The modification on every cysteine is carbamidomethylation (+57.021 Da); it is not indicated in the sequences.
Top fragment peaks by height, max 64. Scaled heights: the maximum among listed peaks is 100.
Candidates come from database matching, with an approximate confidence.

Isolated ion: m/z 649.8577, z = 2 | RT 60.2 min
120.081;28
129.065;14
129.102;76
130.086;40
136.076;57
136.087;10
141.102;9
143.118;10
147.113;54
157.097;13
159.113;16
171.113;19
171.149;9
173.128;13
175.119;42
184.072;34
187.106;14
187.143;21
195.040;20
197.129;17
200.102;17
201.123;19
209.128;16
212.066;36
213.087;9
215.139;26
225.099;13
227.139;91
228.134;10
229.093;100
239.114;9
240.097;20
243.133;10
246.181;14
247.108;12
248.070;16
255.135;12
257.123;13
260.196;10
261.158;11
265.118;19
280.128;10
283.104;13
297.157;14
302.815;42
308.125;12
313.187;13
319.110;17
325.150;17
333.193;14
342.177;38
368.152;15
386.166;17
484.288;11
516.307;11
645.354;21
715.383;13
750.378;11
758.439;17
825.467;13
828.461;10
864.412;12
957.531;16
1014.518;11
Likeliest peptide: NNLAQIEQQIK
ID confidence: almost certain
Alternatives: none found
Mods: none; Elemental formula: C55H95N17O19; Matched intensity: 34%; Taxon: Proteus mirabilis; Order taken from the database: A4-Q5
Peak identities:
| m/z | ion |
|---|---|
| 147.113 | y1 |
| 260.196 | y2 |
| 516.307 | y4 |
| 645.354 | y5 |
| 758.439 | y6 |
| 957.531 | y8 |
| 229.093 | b2 |
| 342.177 | b3 |
| 129.102 | y1-H2O |
| 130.086 | y1-NH3 |
| 212.066 | b2-NH3 |
| 325.150 | b3-NH3 |
| 313.187 | internal LAQ |
| 386.166 | internal EQQ |

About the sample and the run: Species listed for the study: Candida albicans and Proteus mirabilis HI4320. Sample conditions: strain: HI4320; medium: KBM cell culture medium; treatment: none (unconditioned medium); time: 5 h. enzyme=trypsin. Measurements were performed with Q Exactive HF as the instrument.